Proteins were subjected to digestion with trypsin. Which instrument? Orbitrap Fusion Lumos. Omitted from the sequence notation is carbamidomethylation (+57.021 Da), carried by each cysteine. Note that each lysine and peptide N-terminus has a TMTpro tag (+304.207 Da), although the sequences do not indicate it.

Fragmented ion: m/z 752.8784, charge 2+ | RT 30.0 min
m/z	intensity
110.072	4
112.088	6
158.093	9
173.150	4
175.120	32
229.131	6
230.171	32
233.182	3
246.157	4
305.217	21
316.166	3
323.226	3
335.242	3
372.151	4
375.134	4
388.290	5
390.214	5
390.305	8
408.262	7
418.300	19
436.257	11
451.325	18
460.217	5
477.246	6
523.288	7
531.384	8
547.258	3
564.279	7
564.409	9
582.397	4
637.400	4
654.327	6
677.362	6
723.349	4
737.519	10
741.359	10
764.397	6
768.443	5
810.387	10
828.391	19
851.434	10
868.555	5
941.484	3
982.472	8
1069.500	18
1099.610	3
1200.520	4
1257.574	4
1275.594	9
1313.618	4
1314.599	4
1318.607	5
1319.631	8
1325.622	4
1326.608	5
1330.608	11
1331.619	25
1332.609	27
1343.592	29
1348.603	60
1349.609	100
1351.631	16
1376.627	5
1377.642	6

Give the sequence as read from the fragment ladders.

Precursor (2+) at m/z 752.8784: neutral mass 1503.742 Da.

Starting from water plus a proton (19.018), the y series reads from the C-terminus:
y1 175.120: +156.102 = R
y2 246.157: +71.037 = A
y4 390.214: +144.057 = possibly G + S
y5 477.246: +87.032 = S
y6 564.279: +87.033 = S
y7 677.362: +113.083 = L/I
y8 764.397: +87.035 = S
y9 851.434: +87.037 = S
y10 982.472: +131.038 = M
y11 1069.500: +87.028 = S
The gap from the last y ion to the whole peptide (MH+) is 435.25, which corresponds to M with the terminal +304.21

The b series is read from the N-terminus and starts from a proton (1.007):
b1 436.257: +435.250 = M with the terminal +304.21
b2 523.288: +87.031 = S
b3 654.327: +131.039 = M
b4 741.359: +87.032 = S
b5 828.391: +87.032 = S
b6 941.484: +113.093 = L/I

So far the sequence reads MSMSSLSS<144.057>AR, with masses in place of the unread parts. I and L are not distinguished.

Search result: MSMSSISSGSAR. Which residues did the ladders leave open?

- GS: calculated 144.053, observed 144.057
Whole peptide: calculated 1503.735 Da, measured 1503.742.

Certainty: 99%
Labelled peaks: 175.120 y1; 305.217 tag ion; 828.391 b5; 1069.500 y11; 1330.608 b11; 436.257 b1; 810.387 b5-H2O; 741.359 b4; 851.434 y9; 158.093 y1-NH3; 982.472 y10; 523.288 b2; 564.279 y6; 408.262 a1; 477.246 y5; 112.088 imm(R-NH3); 229.131 y2-NH3; 654.327 b3; 764.397 y8; 677.362 y7; 460.217 y5-NH3; 390.214 y4; 723.349 b4-H2O; 246.157 y2; 316.166 y3-NH3; 547.258 y6-NH3; 941.484 b6